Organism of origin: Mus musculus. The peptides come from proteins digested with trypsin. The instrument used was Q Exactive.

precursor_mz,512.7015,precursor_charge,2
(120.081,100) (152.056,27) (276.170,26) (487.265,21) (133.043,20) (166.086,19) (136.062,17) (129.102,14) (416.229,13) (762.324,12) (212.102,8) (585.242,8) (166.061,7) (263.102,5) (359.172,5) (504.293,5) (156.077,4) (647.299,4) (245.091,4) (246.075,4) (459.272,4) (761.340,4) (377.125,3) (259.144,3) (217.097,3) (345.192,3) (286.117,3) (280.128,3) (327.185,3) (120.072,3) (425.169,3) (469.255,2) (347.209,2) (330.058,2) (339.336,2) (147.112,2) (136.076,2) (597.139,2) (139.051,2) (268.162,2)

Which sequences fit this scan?
KFS[Phospho]AAC[Carbamidomethyl]NF [99%]

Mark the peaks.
{"immonium F": 120.081, "immonium C(cam)": 133.043, "y1": 166.086, "b2-NH3": 259.144, "y2-NH3": 263.102, "b2": 276.170, "y2": 280.128, "b3-H3PO4": 345.192, "b4-H3PO4": 416.229, "b5-H3PO4": 487.265, "b5": 585.242, "b6-H3PO4": 647.299, "b7-H3PO4": 761.340}

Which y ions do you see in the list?
y1 and y2.

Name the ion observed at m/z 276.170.
Ion b2 is the peak at m/z 276.170: the first 2 residues (KF), charge 1+.